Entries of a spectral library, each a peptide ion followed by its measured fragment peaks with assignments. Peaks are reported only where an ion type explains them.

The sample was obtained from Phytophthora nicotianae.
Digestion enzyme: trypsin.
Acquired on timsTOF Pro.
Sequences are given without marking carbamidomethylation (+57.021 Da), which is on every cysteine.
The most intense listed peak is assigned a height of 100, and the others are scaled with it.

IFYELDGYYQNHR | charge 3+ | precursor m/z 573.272
233.166 | 2 (a_2)
426.218 | 4 (y_3)
440.185 | 2 (internal FYE)
469.223 | 2 (y_7 2+)
521.224 | 4 (internal YELD)
526.734 | 6 (y_8 2+)
537.265 | 2 (y_4-NH3)
638.787 | 11 (y_10-H2O 2+)
717.350 | 9 (y_5)
794.349 | 5 (y_12-NH3 2+)
880.403 | 10 (y_6)
920.409 | 2 (y_7-NH3)
937.435 | 13 (y_7)
1052.455 | 15 (y_8)
1165.557 | 6 (y_9)
1276.572 | 2 (y_10-H2O)
1294.593 | 17 (y_10)
1457.647 | 100 (y_11)
1604.724 | 56 (y_12)
Assignment confidence: high, 99%

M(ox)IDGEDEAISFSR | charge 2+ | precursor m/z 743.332
376.155 | 2 (b_3)
496.252 | 9 (y_4)
562.221 | 4 (b_5)
609.338 | 3 (y_5)
677.243 | 4 (b_6)
680.370 | 5 (y_6)
734.329 | 3 (p-H2O 2+)
809.419 | 1 (y_7)
877.327 | 3 (b_8)
924.439 | 8 (y_8)
990.416 | 4 (b_9)
1110.510 | 4 (y_10)
1225.532 | 12 (y_11)
1485.658 | 100 (p)
Assignment confidence: high, 99%

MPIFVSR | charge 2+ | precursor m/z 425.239
361.221 | 8 (y_3)
491.263 | 2 (y_4-NH3)
508.291 | 61 (y_4)
603.360 | 2 (y_5-H2O)
604.354 | 3 (y_5-NH3)
621.375 | 63 (y_5)
700.421 | 2 (y_6-H2O)
718.428 | 100 (y_6)
Assignment confidence: fairly high, 95%

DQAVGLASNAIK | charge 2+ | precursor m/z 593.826
244.088 | 10 (b_2)
315.132 | 12 (b_3)
397.174 | 3 (b_4-NH3)
414.198 | 3 (b_4)
471.214 | 2 (b_5)
532.311 | 8 (y_5)
584.303 | 8 (b_6)
586.327 | 4 (y_6-NH3)
603.342 | 17 (y_6)
637.318 | 5 (b_7-H2O)
716.434 | 7 (y_7)
756.426 | 5 (y_8-NH3)
773.453 | 100 (y_8)
872.520 | 37 (y_9)
909.452 | 35 (b_10-H2O)
943.563 | 43 (y_10)
1054.593 | 3 (y_11-NH3)
Assignment confidence: high, 99%

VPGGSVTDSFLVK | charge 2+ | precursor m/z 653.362
197.130 | 1 (b_2)
398.206 | 2 (b_5)
479.261 | 2 (b_6-H2O)
497.270 | 2 (b_6)
580.299 | 1 (b_7-H2O)
593.373 | 3 (y_5)
713.358 | 1 (b_8)
809.443 | 10 (y_7)
908.518 | 7 (y_8)
947.444 | 3 (b_10)
1052.579 | 5 (y_10)
1060.542 | 4 (b_11)
1109.588 | 16 (y_11)
1188.624 | 2 (y_12-H2O)
1206.629 | 82 (y_12)
1305.706 | 100 (p)
Assignment confidence: high, 99%

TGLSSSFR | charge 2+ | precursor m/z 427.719
272.159 | 1 (b_3)
322.190 | 1 (y_2)
409.221 | 6 (y_3)
496.252 | 21 (y_4)
565.270 | 6 (y_5-H2O)
566.263 | 3 (y_5-NH3)
583.285 | 100 (y_5)
678.360 | 4 (y_6-H2O)
696.369 | 42 (y_6)
735.387 | 3 (y_7-H2O)
753.390 | 54 (y_7)
Assignment confidence: fairly high, 90%